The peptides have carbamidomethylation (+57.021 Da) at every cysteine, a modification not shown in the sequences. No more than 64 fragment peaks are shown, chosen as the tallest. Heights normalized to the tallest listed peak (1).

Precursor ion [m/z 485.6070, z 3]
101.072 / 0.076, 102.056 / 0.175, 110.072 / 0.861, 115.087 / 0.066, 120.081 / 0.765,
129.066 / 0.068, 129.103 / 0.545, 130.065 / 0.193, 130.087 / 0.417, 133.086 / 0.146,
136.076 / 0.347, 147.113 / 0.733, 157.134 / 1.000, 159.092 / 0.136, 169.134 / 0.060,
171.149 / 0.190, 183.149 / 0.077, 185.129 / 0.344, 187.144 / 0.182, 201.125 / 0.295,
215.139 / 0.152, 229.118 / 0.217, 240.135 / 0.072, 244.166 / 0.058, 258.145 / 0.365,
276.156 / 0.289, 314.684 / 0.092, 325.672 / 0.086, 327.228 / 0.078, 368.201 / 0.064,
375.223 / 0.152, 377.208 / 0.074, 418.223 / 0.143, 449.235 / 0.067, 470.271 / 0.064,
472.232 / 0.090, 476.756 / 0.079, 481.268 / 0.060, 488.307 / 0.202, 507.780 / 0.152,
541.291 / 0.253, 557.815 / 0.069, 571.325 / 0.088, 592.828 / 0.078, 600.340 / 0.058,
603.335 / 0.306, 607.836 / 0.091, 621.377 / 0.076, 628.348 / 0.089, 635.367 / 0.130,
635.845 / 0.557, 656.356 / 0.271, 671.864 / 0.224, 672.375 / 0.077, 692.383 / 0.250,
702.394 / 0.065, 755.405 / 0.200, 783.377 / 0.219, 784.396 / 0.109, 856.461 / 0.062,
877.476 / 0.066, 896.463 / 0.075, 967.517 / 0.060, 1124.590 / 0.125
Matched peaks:
102.056,imm(E)
129.103,y1-H2O
130.087,y1-NH3
147.113,y1
157.134,a2
159.092,imm(W)
185.129,b2
201.125,int DL-CO
229.118,int DL
258.145,y2-H2O
276.156,y2
368.201,b6-H2O^2
375.223,y3
377.208,b6^2
418.223,b7-NH3^2
470.271,b4
472.232,int ERW
488.307,y4
571.325,y9^2
603.335,y5
635.845,y10^2
656.356,b5
692.383,y11^2
702.394,y6
967.517,b8
1124.590,y9-NH3
Assignment: ALERWPVDLVEK
Reliability: firm, 99%
Runners-up: none in contention
Theoretical neutral mass: 1453.7929 Da
Protein's organism: Homo sapiens
Neutral mass: 1453.799 Da
Order not shown by the fragments: none

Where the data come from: The sample originates from Homo sapiens. The sample: method: Q Exactive, LC-MS/MS. Spectra were acquired by HCD fragmentation.